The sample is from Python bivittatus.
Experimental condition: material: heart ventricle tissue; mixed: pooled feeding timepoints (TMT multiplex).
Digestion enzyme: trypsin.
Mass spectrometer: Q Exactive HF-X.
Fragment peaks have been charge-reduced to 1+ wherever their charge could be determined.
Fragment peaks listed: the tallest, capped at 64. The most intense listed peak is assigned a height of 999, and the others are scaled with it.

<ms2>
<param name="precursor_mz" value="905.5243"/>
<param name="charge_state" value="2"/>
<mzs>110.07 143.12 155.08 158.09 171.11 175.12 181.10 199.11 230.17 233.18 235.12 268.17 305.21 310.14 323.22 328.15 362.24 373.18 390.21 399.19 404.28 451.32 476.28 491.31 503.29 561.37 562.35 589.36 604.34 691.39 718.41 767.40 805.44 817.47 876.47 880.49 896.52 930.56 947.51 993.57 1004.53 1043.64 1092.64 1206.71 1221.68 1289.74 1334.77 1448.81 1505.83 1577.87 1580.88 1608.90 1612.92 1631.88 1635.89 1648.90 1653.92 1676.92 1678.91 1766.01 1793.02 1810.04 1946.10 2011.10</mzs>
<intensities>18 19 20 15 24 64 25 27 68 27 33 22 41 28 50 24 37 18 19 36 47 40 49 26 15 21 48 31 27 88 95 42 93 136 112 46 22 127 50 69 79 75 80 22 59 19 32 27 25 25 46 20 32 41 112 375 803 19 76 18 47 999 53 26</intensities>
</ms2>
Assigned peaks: precursor 1810.04, b5 817.47, b6 930.56, b4 718.41, y9 1092.64, b7 1043.64, y8 993.57, y1 175.12, y10 1221.68, b2 476.28, y7 880.49, y6 767.40, whole tag 305.21, b1 362.24, y11 1334.77, b3 589.36, y12 1448.81, y5 604.34, b8 1206.71, precursor-H2O++ 896.52, a3 561.37, y3 390.21, b9-H2O 1289.74, y3-NH3 373.18, y1-NH3 158.09, y4 503.29
Candidates, best first:
  [TMTpro]-GNLEVLLYTIQSR | 0.99
Formula: C75[13C]7H137N19[15N]2O24
Calculated monoisotopic mass: 1809.0321 Da
Protein: Spectrin beta chain, erythrocytic-like (LOC103067093, A0A9F2WA83)
Protein positions: 81-93
Species: Python bivittatus
Precursor neutral mass: 1809.034 Da